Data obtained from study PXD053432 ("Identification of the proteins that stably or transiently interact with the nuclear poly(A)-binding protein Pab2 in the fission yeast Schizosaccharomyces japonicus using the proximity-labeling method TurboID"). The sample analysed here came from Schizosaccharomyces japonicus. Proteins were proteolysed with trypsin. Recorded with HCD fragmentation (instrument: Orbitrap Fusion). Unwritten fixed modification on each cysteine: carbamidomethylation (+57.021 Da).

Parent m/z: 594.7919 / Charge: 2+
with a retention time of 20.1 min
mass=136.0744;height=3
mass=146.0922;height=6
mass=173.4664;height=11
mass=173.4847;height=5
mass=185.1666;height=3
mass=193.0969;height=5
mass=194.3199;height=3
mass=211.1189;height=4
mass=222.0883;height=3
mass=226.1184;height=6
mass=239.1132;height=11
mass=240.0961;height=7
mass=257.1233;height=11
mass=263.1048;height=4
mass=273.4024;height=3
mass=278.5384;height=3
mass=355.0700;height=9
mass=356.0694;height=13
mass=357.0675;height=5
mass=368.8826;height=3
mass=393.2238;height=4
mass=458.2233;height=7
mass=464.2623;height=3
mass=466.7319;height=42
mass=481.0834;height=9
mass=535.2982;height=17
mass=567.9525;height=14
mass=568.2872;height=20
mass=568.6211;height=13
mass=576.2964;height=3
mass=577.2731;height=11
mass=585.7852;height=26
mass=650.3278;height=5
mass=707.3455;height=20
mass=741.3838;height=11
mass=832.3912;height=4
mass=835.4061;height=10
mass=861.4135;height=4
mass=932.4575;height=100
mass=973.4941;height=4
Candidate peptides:
  QQPQGN[Deamidated]AAAFR: 0.99
Mods: deamidation on N6
Chemical formula: C50H77N17O17
Theoretical neutral mass: 1187.5683 Da
Precursor error: +0.8 ppm
Explained intensity: 61%
Cleavages seen: 7 of 10
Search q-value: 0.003
Protein: Serpine1 like protein (oga1, B6K6P6)
Protein positions: 70-80
Species: Schizosaccharomyces japonicus
Precursor neutral mass: 1187.569 Da
Peak labels: internal-QP = 226.1184 | b2-H2O = 239.1132 | b2-NH3 = 240.0961 | b2 = 257.1233 | y3 = 393.2238 | y9-NH3++ = 458.2233 | y4 = 464.2623 | y9++ = 466.7319 | y5 = 535.2982 | prec-H2O++ = 585.7852 | y6 = 650.3278 | y7 = 707.3455 | y8 = 835.4061 | y9 = 932.4575